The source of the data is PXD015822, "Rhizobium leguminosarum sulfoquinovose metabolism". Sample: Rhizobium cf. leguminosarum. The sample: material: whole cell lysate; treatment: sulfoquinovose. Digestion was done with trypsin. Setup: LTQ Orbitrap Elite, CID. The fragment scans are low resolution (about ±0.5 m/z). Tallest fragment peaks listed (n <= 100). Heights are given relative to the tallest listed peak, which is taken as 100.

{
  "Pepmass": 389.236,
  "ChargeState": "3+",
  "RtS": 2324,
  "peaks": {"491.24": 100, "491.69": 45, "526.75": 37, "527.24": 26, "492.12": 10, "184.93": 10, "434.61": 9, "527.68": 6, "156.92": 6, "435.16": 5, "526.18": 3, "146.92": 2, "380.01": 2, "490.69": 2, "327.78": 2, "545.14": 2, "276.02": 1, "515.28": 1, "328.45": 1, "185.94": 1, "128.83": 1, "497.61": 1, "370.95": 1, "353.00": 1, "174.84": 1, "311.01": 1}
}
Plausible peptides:
  IALVSHADVIK [99%]
Theoretical neutral mass: 1164.6867 Da
Bond coverage: 4 of 10
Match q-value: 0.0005
Order taken from the database: V4-I10
Assignments: 146.92 is y1; 156.92 is a2; 184.93 is b2; 327.78 is y9(3+); 434.61 is y8(2+); 491.24 is y9(2+); 526.75 is y10(2+)